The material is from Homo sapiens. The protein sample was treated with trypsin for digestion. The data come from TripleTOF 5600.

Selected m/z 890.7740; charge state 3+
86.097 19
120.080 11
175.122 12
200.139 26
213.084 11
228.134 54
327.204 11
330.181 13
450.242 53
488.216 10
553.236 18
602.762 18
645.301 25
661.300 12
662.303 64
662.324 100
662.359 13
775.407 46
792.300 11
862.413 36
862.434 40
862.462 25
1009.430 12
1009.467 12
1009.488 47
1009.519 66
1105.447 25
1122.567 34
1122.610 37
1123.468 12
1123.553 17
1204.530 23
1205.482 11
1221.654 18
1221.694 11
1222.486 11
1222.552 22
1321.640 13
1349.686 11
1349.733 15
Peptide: NLGNSC[Carbamidomethyl]YLNSVVQVLFSIPDFQR (0.99)
Modified residues: carbamidomethylation on C6 | Precursor error: -10.1 ppm | Intensity explained: 61% | Bonds covered: 12 of 22 | Protein: Ubiquitin carboxyl-terminal hydrolase 5 (USP5, P45974) | Order not shown by the fragments: N1-L2, G3-S10, P19-D20, F21-Q22
Annotated peaks: {"175.12": "y1 +R", "450.24": "y3 +FQ", "662.32": "y5 +PD", "775.41": "y6 +I", "862.43": "y7 +S", "1009.52": "y8 +F", "1122.61": "y9 +L", "1221.65": "y10 +V", "1349.73": "y11 +Q", "228.13": "b2 +NL", "1123.47": "b10", "1222.55": "b11 +V", "1321.64": "b12 +V", "645.30": "y5-NH3", "792.30": "b7-NH3", "1204.53": "b11-H2O", "200.14": "a2", "327.20": "internal VVQ", "488.22": "internal PDFQ", "86.10": "imm(L/I)", "120.08": "imm(F)"}